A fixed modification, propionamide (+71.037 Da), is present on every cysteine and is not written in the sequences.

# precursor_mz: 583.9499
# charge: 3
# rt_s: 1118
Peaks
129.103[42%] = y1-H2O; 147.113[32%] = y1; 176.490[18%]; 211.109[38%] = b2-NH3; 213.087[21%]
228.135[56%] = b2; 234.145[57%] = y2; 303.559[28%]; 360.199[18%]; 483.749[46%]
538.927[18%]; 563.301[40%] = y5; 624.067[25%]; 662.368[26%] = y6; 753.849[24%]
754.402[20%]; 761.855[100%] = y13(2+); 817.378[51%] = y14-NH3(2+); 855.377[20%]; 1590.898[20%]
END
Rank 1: VQNEEGKCEVTEVSK
Posterior probability: 90%
Modifications: only the fixed ones
Elemental formula: C71H120N20O29S
Calculated monoisotopic mass: 1748.8251 Da
Precursor mass error: +1.6 ppm
Intensity explained: 63%
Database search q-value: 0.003
Protein: Activator of 90 kDa heat shock protein ATPase homolog 1 (AHSA1, Q3T0G3)
Protein positions: 49-63
Protein's organism: Bos taurus
Neutral mass: 1748.828 Da

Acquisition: The sample is from Bos taurus. The peptides come from proteins digested with trypsin. Mass spectrometer used: Q Exactive HF.